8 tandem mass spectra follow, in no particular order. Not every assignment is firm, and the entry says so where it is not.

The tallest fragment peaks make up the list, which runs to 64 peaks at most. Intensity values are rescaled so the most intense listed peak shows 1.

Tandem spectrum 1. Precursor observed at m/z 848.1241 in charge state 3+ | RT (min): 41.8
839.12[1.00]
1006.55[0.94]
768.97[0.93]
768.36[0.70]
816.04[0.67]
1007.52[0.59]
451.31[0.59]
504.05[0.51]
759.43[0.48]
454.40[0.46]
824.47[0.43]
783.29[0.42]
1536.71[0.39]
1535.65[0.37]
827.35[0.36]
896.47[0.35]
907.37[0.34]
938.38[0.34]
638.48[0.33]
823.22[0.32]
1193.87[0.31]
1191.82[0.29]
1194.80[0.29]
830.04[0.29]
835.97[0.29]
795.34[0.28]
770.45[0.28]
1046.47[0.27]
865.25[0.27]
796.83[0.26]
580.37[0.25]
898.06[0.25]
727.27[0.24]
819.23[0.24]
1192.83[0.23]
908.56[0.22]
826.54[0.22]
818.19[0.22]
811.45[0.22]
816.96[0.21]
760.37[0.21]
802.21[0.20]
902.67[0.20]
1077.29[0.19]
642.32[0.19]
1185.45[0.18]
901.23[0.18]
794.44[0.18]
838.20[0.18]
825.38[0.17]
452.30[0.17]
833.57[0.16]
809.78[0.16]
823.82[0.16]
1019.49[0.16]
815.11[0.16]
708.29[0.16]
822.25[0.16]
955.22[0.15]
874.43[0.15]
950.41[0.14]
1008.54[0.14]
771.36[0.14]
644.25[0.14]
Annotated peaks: 451.31 = y1; 580.37 = y2; 708.29 = y3; 795.34 = y4; 896.47 = y5; 1535.65 = y11; 768.36 = y11(2+); 818.19 = y12(2+); 950.41 = y14(2+); 642.32 = b3; 770.45 = b4; 907.37 = b5; 454.40 = b5(2+); 1006.55 = b6; 504.05 = b6(2+); 638.48 = b9(2+); 759.43 = b11(2+); 823.22 = b12(2+); 874.43 = b13(2+); 1046.47 = b16(2+); 452.30 = y1 M+1; 771.36 = b4 M+1; 908.56 = b5 M+1; 1007.52 = b6 M+1; 1536.71 = y11 M+1
Top candidate: [TMTpro]-HSIQHVPGDIEQTSQEK[TMTpro] as its M+1 isotope
Confidence: 0.95
Other contenders: none in contention
Formula: C97[13C]14H179N27[15N]4O36
Monoisotopic mass: 2540.3480 Da
Matched intensity: 45%
Source protein: Rap guanine nucleotide exchange factor 6 (RAPGEF6, Q8TEU7)
Neutral mass: 2541.350 Da (M+1 peak)

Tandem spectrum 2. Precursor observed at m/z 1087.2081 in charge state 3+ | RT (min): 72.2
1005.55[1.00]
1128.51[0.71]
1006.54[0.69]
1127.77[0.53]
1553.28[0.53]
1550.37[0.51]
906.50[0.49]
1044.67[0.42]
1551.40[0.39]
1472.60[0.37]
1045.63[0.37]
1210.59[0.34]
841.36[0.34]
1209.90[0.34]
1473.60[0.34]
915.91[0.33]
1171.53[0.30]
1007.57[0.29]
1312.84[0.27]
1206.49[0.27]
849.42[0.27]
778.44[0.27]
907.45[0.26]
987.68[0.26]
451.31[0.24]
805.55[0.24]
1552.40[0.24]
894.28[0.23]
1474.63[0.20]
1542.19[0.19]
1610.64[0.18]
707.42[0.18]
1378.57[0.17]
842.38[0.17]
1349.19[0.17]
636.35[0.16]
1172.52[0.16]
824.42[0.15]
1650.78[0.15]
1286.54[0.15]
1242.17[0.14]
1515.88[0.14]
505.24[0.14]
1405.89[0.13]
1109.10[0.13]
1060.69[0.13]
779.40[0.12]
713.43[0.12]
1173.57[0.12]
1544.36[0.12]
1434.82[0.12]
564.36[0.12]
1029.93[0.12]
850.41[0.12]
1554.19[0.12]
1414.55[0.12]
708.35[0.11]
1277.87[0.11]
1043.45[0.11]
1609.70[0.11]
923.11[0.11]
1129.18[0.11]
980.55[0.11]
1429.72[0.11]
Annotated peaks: no assignments
Top candidate: not identified
Neutral mass: 3258.602 Da

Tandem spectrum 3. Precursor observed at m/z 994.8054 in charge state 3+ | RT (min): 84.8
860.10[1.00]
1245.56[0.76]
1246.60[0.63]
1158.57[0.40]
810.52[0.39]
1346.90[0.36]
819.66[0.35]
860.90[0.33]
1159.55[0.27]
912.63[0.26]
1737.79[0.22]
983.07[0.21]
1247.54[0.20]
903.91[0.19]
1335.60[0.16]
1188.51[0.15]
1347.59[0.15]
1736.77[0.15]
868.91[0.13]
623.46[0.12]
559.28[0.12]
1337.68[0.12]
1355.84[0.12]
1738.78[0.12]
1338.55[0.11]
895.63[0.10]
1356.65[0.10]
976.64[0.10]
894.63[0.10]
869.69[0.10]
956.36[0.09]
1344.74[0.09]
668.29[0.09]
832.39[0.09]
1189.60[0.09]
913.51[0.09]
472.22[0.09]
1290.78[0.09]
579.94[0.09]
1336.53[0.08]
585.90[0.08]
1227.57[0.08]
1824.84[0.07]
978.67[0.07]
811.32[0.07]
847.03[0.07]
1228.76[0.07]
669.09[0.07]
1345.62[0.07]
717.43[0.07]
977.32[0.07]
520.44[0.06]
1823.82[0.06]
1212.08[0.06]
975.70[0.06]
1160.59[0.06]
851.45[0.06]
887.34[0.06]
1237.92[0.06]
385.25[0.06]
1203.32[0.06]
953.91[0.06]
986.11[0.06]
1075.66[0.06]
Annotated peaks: 385.25 = y3; 472.22 = y4; 559.28 = y5; 717.43 = y7; 832.39 = y8; 1158.57 = y11; 579.94 = y11(2+); 1245.56 = y12; 623.46 = y12(2+); 1344.74 = y13; 953.91 = y18(2+); 887.34 = b5; 1188.51 = b8; 1335.60 = b9; 668.29 = b9(2+); 819.66 = b12(2+); 1736.77 = b13; 868.91 = b13(2+); 1823.82 = b14; 912.63 = b14(2+); 1075.66 = b17(2+); 1355.84 = b23(2+); 1227.57 = y12-18; 810.52 = b12-18(2+); 860.10 = b13-18(2+); 1346.90 = b23-18(2+); 903.91 = b14-18(2+) or b14-17(2+); 1159.55 = y11 M+1; 1189.60 = b8 M+1; 1228.76 = y12-18 M+1; 1246.60 = y12 M+1; 1336.53 = b9 M+1; 1345.62 = y13 M+1; 1824.84 = b14 M+1
Top candidate: [TMTpro]-SC[Methylthio]QSMTSLFSNTVSPTQDGTSSLPR as its M+1 isotope
Confidence: 0.99
Other contenders: none in contention
Formula: C116[13C]7H202N32[15N]2O45S3
Monoisotopic mass: 2980.3901 Da
Matched intensity: 69%
Source protein: Tetratricopeptide repeat protein 28 (TTC28, Q96AY4)
Neutral mass: 2981.394 Da (M+1 peak)

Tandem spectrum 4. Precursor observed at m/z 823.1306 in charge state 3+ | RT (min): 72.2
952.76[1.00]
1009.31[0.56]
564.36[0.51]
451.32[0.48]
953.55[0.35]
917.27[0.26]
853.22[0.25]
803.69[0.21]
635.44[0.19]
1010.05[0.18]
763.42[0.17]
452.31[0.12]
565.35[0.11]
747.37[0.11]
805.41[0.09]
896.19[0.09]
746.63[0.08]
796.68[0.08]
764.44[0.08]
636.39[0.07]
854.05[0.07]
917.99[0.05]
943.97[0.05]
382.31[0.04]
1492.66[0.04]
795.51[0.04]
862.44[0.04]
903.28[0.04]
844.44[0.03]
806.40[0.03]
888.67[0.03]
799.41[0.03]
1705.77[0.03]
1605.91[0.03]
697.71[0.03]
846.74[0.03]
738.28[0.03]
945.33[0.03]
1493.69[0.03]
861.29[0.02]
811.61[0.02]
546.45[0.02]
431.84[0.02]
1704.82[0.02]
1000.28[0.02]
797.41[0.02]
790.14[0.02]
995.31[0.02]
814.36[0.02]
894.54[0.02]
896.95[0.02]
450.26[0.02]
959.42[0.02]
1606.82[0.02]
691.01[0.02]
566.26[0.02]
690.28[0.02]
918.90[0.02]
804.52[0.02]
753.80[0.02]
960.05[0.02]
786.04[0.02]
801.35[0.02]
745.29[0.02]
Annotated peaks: 451.32 = y1; 564.36 = y2; 635.44 = y3; 763.42 = y4; 382.31 = y4(2+); 862.44 = y5; 431.84 = y5(2+); 1492.66 = b14; 1605.91 = b15; 803.69 = b15(2+); 1704.82 = b16; 853.22 = b16(2+); 917.27 = b17(2+); 952.76 = b18(2+); 1009.31 = b19(2+); 546.45 = y2-18; 452.31 = y1 M+1; 565.35 = y2 M+1; 636.39 = y3 M+1; 764.44 = y4 M+1; 1493.69 = b14 M+1; 1606.82 = b15 M+1; 1705.77 = b16 M+1
Top candidate: IVITGDADIDHDQVLVQAIK[TMTpro]
Confidence: 0.90
Other contenders: none in contention
Formula: C103[13C]7H184N26[15N]2O35
Monoisotopic mass: 2466.3654 Da
Matched intensity: 70%
Source protein: Protein 4.1 (EPB41, P11171)
Neutral mass: 2466.370 Da

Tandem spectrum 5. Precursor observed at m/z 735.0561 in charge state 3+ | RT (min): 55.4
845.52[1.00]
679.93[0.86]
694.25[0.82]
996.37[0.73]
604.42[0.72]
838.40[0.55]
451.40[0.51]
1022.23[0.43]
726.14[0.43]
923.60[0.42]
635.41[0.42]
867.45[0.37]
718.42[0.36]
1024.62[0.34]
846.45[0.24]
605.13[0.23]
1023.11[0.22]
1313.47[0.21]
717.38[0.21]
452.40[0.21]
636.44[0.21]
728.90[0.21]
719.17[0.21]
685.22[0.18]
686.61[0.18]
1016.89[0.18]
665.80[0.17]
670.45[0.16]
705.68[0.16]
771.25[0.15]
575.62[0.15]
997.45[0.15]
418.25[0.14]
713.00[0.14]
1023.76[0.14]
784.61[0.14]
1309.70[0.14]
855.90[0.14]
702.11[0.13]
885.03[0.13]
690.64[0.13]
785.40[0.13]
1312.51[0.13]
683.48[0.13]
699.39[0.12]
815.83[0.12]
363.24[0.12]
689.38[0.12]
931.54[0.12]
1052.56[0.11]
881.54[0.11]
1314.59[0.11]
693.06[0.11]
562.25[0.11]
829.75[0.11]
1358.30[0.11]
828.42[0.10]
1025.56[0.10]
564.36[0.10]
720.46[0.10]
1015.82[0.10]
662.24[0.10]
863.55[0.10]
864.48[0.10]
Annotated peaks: 451.40 = y1; 635.41 = y3; 845.52 = y5; 604.42 = y9(2+); 662.24 = y10(2+); 726.14 = y11(2+); 829.75 = y13(2+); 418.25 = b1; 881.54 = b5; 996.37 = b6; 679.93 = b10(2+); 828.42 = y5-17; 575.62 = b8(2+) or y8(2+); 452.40 = y1 M+1; 636.44 = y3 M+1; 846.45 = y5 M+1; 997.45 = b6 M+1
Top candidate: [TMTpro]-LQC[Methylthio]GEN[Deamidated]GPAHPLPSK[TMTpro]
Confidence: 0.98
Other contenders: none in contention
Formula: C83[13C]14H157N21[15N]4O28S2
Monoisotopic mass: 2202.1422 Da
Matched intensity: 41%
Source protein: Protein TANC1 (TANC1, Q9C0D5)
Neutral mass: 2202.146 Da

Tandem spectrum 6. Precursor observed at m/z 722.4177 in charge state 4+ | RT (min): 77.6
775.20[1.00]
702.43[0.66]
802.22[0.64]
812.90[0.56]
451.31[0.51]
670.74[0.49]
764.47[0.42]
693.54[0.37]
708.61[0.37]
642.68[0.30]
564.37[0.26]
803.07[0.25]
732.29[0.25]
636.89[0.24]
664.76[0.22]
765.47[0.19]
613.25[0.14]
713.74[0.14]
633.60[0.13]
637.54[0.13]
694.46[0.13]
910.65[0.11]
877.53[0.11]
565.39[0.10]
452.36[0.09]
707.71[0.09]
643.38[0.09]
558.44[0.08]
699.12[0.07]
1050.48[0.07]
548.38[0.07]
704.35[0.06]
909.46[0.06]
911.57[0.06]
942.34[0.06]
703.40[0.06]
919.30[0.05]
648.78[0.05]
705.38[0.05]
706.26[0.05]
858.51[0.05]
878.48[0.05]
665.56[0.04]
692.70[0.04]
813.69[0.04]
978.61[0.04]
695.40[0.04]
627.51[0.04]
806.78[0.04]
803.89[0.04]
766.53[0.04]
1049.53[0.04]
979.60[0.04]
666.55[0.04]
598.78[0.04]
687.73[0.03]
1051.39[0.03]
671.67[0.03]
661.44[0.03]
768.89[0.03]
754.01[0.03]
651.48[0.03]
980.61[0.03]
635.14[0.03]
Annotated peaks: 451.31 = y1; 564.37 = y2; 693.54 = y3; 764.47 = y4; 877.53 = y5; 978.61 = y6; 642.68 = y9(2+); 802.22 = b8(2+); 613.25 = b10(3+); 636.89 = b11(3+); 670.74 = b12(3+); 633.60 = y9-18(2+); 452.36 = y1 M+1; 565.39 = y2 M+1; 694.46 = y3 M+1; 765.47 = y4 M+1; 878.48 = y5 M+1
Top candidate: [TMTpro]-LC[Methylthio]FLDK[TMTpro]VEPHATIAEIK[TMTpro] as its M+1 isotope
Confidence: 0.99
Other contenders: none in contention
Formula: C113[13C]21H220N24[15N]6O34S2
Monoisotopic mass: 2884.6376 Da
Matched intensity: 44%
Source protein: Very-long-chain enoyl-CoA reductase (TECR, Q9NZ01)
Neutral mass: 2885.642 Da (M+1 peak)

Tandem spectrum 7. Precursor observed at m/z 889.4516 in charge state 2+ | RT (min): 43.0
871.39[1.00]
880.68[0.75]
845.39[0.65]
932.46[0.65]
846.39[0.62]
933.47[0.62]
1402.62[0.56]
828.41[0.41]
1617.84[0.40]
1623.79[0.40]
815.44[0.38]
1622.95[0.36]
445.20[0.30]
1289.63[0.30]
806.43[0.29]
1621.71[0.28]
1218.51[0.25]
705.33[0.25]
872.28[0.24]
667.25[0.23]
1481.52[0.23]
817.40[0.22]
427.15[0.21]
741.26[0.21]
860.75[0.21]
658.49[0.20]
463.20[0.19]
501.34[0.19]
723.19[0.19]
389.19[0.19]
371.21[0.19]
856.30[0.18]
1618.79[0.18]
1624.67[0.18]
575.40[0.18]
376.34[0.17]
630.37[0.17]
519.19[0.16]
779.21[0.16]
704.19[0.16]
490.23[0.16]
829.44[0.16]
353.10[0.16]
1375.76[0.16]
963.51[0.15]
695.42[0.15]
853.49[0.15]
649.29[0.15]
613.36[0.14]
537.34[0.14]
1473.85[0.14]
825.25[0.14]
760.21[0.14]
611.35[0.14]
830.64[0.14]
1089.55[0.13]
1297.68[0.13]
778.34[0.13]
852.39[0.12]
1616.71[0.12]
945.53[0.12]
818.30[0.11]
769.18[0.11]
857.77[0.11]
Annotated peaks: 845.39 = y8; 1089.55 = y10; 1218.51 = y11; 1289.63 = y12; 1402.62 = y13; 376.34 = b1; 1375.76 = b11; 828.41 = y8-17; 880.68 = precursor-18(2+); 829.44 = y8-17 M+1
Top candidate: [TMTpro]-ALAQ[Deamidated]EDQGAGEVER
Confidence: 0.25
Other contenders: none in contention
Neutral mass: 1776.889 Da

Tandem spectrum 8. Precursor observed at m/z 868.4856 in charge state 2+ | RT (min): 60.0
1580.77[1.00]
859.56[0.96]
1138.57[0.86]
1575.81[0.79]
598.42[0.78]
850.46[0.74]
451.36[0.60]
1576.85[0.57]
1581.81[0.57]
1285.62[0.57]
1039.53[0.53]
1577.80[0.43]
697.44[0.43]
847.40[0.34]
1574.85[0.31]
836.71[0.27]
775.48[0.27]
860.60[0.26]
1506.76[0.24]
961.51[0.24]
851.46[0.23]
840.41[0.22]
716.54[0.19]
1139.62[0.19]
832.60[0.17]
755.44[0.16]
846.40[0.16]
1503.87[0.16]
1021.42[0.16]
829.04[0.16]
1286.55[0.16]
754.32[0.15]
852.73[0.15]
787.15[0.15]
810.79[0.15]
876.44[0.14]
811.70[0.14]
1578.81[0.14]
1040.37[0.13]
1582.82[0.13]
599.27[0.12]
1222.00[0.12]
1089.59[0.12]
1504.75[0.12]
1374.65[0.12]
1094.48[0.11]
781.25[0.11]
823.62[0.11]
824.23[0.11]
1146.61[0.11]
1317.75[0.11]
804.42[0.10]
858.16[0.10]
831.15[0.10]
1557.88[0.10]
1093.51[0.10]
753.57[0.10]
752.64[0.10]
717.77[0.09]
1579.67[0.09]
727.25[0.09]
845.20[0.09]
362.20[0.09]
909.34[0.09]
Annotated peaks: 451.36 = y1; 598.42 = y2; 697.44 = y3; 961.51 = y5; 1089.59 = y7; 1146.61 = y8; 1317.75 = y11; 1374.65 = y12; 362.20 = b1; 775.48 = b8; 876.44 = b9; 1039.53 = b10; 1138.57 = b11; 1285.62 = b12; 1021.42 = b10-18; 859.56 = precursor-18(2+); 599.27 = y2 M+1; 1040.37 = b10 M+1; 1139.62 = b11 M+1; 1286.55 = b12 M+1
Top candidate: [TMTpro]-GGGGGGGATYVFK[TMTpro]
Confidence: 0.99
Other contenders: none in contention
Formula: C66[13C]14H124N16[15N]4O22
Monoisotopic mass: 1734.9550 Da
Matched intensity: 40%
Source protein: ALK tyrosine kinase receptor (ALK, Q9UM73)
Neutral mass: 1734.957 Da

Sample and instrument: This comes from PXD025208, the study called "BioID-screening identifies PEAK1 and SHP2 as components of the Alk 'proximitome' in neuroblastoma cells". Derived from Homo sapiens. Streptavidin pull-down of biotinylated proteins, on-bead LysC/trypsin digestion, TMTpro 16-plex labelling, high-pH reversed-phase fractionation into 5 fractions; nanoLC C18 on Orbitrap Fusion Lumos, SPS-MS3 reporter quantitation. Sample conditions: strain: neuroblastoma cell line expressing inducible ALK-BirA*; material: cells; extract: streptavidin pull-down of biotinylated proteins. Digest: trypsin. Instrument and fragmentation method: Orbitrap Fusion Lumos, CID. Expect fragment mass errors of up to 0.5 m/z.